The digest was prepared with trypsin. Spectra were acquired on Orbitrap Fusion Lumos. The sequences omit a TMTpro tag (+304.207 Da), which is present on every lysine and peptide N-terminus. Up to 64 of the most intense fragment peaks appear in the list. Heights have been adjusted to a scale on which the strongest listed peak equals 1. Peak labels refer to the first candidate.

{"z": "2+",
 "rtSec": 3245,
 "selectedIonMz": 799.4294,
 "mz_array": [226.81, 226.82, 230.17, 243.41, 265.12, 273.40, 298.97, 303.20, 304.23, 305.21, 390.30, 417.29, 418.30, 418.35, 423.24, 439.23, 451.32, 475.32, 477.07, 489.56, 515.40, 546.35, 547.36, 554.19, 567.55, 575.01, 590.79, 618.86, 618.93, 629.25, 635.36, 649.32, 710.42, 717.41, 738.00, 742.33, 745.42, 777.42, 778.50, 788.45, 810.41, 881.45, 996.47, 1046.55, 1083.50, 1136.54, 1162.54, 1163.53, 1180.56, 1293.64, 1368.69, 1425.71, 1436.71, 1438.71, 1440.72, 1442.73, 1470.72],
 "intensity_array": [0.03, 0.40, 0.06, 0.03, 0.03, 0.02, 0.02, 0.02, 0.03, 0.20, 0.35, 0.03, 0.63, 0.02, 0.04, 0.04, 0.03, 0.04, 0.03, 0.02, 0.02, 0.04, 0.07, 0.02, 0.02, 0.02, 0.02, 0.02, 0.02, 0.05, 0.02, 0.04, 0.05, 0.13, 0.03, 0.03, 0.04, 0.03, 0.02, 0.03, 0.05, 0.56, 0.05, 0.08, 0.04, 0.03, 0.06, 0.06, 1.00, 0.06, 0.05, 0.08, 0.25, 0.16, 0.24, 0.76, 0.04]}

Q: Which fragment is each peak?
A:
y3 +TYR	439.23
y7	810.41
y8 +A	881.45
y9 +D	996.47
y10 +S	1083.50
y11 +P	1180.56
y11^2	590.79
b1 +L	418.30
b4 +PSD	717.41
b5 +A	788.45
b8 +GSN	1046.55
y5-NH3	649.32
y11-H2O	1162.54
y11-NH3	1163.53
a1	390.30
internal-TY	265.12
tag ion	305.21

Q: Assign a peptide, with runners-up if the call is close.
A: {"LPSDAGSNITYR": "near certain, 99%"}

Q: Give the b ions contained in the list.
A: b1, b4, b5 and b8.

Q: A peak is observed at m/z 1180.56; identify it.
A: The m/z 1180.56 peak is y11, meaning the last 11 residues (PSDAGSNITYR), charge 1+.

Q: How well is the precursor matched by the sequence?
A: From the calculated m/z, 799.4289, an error of +0.6 ppm follows.